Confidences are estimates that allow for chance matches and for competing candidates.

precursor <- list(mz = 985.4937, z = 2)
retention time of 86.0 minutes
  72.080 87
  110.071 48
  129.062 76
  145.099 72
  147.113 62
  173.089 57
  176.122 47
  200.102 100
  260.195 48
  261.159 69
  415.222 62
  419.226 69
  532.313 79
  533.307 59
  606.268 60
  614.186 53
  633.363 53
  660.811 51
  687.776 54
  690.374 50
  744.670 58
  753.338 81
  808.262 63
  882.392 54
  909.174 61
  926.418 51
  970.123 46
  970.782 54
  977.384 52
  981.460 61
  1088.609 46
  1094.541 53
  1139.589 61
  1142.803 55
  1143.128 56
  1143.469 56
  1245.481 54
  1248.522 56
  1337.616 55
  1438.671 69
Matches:
* TAVFLTGGELVEFDDTQK: confident, 99%
PTMs: none
Mass error: +2.4 ppm
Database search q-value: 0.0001
Measured neutral mass: 1968.973 Da
Residues the ladder does not order: T1-F4, G8-E9, D14-Q17
Marked peaks:
m/z 72.080: immonium V
m/z 145.099: a2
m/z 147.113: y1
m/z 261.159: int FL
m/z 419.226: b4
m/z 532.313: b5
m/z 606.268: y5
m/z 633.363: b6
m/z 660.811: y12-NH3++
m/z 690.374: b7
m/z 753.338: y6
m/z 882.392: y7
m/z 981.460: y8
m/z 1088.609: b11
m/z 1094.541: y9
m/z 1337.616: y12
m/z 1438.671: y13

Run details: The sample was prepared from Haloferax mediterranei ATCC 33500. The sample: strain: R-4 (ATCC 33500); material: membrane fraction (detergent micelles); genotype: wild type; treatment: anaerobic with 50 mM nitrate (denitrifying); time: 6 days anaerobic incubation; medium: 20% salt water with 0.5% yeast extract; extract: Triton X-100 solubilised membrane proteins; method: reversed-phase peptide LC, positive ESI QTOF, Auto MS/MS. The sample was digested using trypsin. The data were collected using CID fragmentation.